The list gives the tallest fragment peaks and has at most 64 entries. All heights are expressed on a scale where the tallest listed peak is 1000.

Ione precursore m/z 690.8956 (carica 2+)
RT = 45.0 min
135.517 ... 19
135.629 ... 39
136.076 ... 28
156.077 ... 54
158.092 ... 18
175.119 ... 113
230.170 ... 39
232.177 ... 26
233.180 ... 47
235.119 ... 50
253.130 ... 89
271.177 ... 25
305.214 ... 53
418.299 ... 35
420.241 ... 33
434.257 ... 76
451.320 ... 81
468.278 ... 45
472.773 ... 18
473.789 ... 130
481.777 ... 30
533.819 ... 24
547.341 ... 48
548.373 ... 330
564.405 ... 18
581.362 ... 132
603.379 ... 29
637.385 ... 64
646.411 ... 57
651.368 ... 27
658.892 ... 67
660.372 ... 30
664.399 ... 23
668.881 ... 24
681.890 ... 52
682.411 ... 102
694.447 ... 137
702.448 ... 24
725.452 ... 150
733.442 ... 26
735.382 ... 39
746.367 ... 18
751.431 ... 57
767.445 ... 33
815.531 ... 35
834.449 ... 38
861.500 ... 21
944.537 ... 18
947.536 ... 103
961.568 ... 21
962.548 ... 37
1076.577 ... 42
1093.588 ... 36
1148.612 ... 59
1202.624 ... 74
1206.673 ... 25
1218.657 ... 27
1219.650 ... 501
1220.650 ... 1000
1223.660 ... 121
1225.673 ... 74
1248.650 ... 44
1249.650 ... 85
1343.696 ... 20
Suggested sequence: [+304.2071]-ELVSQTMIR (confidence 99%)
Elemental formula: C53[13C]7H106N14[15N]2O18S
Monoisotopic mass: 1379.7767 Da
Precursor mass error: -0.1 ppm
Matched intensity: 16%
Backbone bonds with an ion: 8 of 8
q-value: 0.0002
Protein match: Ryanodine receptor 3 (Ryr3, A2AGL3)
Protein's organism: Mus musculus
Precursor neutral mass: 1379.777 Da
Fragment ions: 158.09 y1-17, 175.12 y1, 271.18 y2-17, 305.21 whole tag, 434.26 b1, 547.34 b2, 646.41 b3, 681.89 p-18^2, 733.44 b4, 735.38 y6, 834.45 y7, 861.50 b5, 944.54 b6-18, 947.54 y8, 962.55 b6, 1093.59 b7, 1206.67 b8

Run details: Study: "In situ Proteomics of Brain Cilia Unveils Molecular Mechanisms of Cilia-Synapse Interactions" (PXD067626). The specimen is from Mus musculus. Sample conditions: extract: streptavidin-enriched biotinylated proteins; fraction: fraction 6. Proteolytic enzyme: trypsin. Ion dissociation was performed by HCD.